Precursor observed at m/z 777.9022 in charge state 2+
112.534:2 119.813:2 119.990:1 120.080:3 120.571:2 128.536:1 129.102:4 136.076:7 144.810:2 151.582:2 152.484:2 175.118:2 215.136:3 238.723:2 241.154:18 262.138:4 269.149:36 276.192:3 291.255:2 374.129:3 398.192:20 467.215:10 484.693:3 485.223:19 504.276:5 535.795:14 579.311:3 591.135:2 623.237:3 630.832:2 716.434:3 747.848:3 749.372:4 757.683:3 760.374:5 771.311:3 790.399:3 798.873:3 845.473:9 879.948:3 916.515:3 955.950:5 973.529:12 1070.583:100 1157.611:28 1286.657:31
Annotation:
175.118: y(1)
504.276: y(4)
716.434: y(6)
845.473: y(7)
916.515: y(8)
973.529: y(9)
1070.583: y(10)
535.795: y(10)^2
1157.611: y(11)
579.311: y(11)^2
1286.657: y(12)
269.149: b(2)
398.192: b(3)
485.223: b(4)
467.215: b(4)-H2O
241.154: a(2)
Ranking:
* (+26)-IEESPGAELVVTER | likely
Measured neutral mass: 1553.790 Da

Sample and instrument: The biological source of the sample is Mus musculus. Short-term expanded CD4+ T cells were lysed in n-dodecyl-β-maltoside buffer. Affinity purification was on Strep-Tactin beads with D-biotin elution, then tryptic digestion. Analysis was on an Orbitrap Fusion Lumos using DDA HCD for the spectral library and SWATH-MS for quantification. Sample details: material: CD4+ effector T cells; extract: Strep-Tactin affinity purification of PD-1 complexes. Digestion: trypsin. MS instrument: Orbitrap Fusion Lumos. Peaks come from MaxQuant's processed lists, in which most multiply charged fragments are given as 1+.